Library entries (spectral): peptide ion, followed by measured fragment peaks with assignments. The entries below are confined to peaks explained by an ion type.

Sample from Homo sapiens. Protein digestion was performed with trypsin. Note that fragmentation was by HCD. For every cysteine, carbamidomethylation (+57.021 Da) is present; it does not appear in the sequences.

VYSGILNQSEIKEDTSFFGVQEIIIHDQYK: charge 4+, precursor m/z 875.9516
<pre>
129.103 [44] y1-18
136.076 [457] Y immonium
235.145 [999] a2
251.104 [33] internal YS
258.146 [65] internal KE
263.140 [458] b2
310.177 [24] y2
350.173 [99] b3
371.231 [26] internal EIK
389.183 [43] b4-18
407.195 [42] b4
421.210 [48] y3-17
438.237 [34] y3
492.284 [74] a5
502.268 [27] b5-18
520.279 [85] b5
553.264 [58] y4
633.365 [28] b6
643.843 [29] y10^2
690.324 [109] y5
721.889 [45] y12^2
766.391 [31] y19^3
795.427 [44] y13^2
803.408 [93] y6
804.085 [25] y20^3
868.957 [24] y14^2
871.448 [139] precursor-18^4
871.698 [329] precursor-17^4
871.950 [372] precursor-17^4 13C
912.475 [28] y15^2
912.975 [36] y15^2 13C
916.493 [90] y7
918.795 [25] y23^3
956.818 [164] y24^3
962.998 [38] y16^2
994.513 [309] y25^3
1020.512 [24] y17^2
1029.576 [42] y8
1032.205 [52] y26^3
1051.211 [148] y27^3
1080.222 [696] y28^3
1085.035 [29] y18^2
1134.579 [83] y29^3
1158.620 [45] y9
1286.677 [33] y10
</pre>
Probability: 99%

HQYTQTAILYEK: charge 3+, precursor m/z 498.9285
<pre>
110.072 [605] H immonium
129.103 [190] y1-18
130.087 [156] y1-17
136.077 [309] Y immonium
145.098 [65] internal TA-28
147.114 [334] y1
157.135 [92] internal AI-28
173.094 [67] internal TA
185.130 [84] internal AI
199.182 [135] internal IL-28
227.177 [167] internal IL
248.117 [71] b2-18
249.100 [157] b2-17
249.162 [182] internal LY-28
256.618 [215] b4-18^2
258.147 [376] y2-18
266.127 [639] b2
276.157 [408] y2
277.157 [200] internal LY
286.178 [95] internal TAI
293.115 [130] internal YE
298.215 [96] internal AIL
320.648 [83] b5-18^2
371.172 [366] b6-18^2
406.691 [132] b7-18^2
411.180 [234] b3-18
429.191 [366] b3
439.222 [927] y3
512.229 [582] b4-18
530.240 [339] b4
552.307 [999] y4
640.288 [105] b5-18
658.299 [328] b5
665.392 [759] y5
736.429 [399] y6
741.336 [329] b6-18
759.347 [110] b6
812.374 [87] b7-18
813.365 [85] b7-17
830.387 [138] b7
837.477 [291] y7
</pre>
Probability: 99%